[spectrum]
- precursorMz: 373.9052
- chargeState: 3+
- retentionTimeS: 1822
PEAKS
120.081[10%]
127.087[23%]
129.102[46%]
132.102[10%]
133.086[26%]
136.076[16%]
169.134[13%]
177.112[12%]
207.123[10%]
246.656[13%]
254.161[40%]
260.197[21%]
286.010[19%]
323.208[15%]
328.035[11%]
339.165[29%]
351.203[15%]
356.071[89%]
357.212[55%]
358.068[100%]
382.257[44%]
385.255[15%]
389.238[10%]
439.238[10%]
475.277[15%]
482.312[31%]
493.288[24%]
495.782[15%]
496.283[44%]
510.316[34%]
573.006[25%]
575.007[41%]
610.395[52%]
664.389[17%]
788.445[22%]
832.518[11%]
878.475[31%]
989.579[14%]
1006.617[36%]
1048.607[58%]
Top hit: RPKQPGPVKL 99%
Elemental formula: C51H90N16O12; Monoisotopic mass: 1118.6924 Da; Mass error: +1.2 ppm; Backbone bonds with an ion: 6 of 9; Organism: Homo sapiens; Residues the ladder does not order: R1-P2, P5-G6, P7-V8
Identified fragments: 132.10 y1, 246.66 b4-H2O++, 254.16 b2, 260.20 y2, 351.20 PGPV internal, 382.26 b3, 493.29 b4-NH3, 510.32 b4, 610.40 y6, 664.39 b6

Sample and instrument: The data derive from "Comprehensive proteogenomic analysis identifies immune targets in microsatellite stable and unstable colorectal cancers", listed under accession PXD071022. Sample organism: Homo sapiens. HLA class I immunopeptidomics of primary colorectal tumours was combined with matched RNA-seq. The aim was to find tumour-associated and aberrantly expressed tumour-specific antigens, and to test whether microsatellite-stable tumours are antigen poor compared with microsatellite-unstable ones. Each tumour gave one immunoprecipitation, injected twice. These are peptides measured without any protease digest. The instrument was Orbitrap Ascend.